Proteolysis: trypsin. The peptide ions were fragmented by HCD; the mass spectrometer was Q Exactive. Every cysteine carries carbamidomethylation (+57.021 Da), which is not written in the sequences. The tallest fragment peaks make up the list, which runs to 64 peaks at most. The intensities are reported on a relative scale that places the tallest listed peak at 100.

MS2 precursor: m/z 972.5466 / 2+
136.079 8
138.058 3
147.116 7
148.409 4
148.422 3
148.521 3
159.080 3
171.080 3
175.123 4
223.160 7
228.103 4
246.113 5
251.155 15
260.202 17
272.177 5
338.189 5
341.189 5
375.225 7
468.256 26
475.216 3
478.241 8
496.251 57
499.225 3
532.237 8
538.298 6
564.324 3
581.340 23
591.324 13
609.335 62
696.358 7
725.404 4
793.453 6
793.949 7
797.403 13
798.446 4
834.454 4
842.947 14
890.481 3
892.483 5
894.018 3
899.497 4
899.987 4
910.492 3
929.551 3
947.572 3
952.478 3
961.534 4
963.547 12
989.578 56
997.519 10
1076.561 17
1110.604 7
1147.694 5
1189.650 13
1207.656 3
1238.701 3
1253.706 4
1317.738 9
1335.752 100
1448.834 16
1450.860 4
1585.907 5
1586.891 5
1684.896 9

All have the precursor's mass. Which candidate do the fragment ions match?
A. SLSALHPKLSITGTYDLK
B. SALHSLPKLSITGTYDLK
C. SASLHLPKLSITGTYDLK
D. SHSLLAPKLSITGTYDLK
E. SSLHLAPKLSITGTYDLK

C

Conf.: 0.99
Ion assignments: 375.23 -> y3 +DLK, 538.30 -> y4 +Y, 696.36 -> y6 +GT, 797.40 -> y7 +T, 910.49 -> y8 +I, 997.52 -> y9 +S, 1110.60 -> y10 +L, 1238.70 -> y11 +K, 1335.75 -> y12 +P, 1448.83 -> y13 +L, 1585.91 -> y14 +H, 793.45 -> y14(2+), 496.25 -> b5, 609.34 -> b6 +L, 947.57 -> b9 +PKL, 1147.69 -> b11 +SI, 1684.90 -> b16, 842.95 -> b16(2+), 899.50 -> b17(2+) +L, 892.48 -> y8-H2O, 1317.74 -> y12-H2O, 341.19 -> b4-H2O, 478.24 -> b5-H2O, 591.32 -> b6-H2O, 929.55 -> b9-H2O, 890.48 -> b17-H2O(2+), 468.26 -> a5, 581.34 -> a6, 963.55 -> precursor-H2O(2+), 136.08 -> imm(Y), 793.95 -> y14(2+) 13C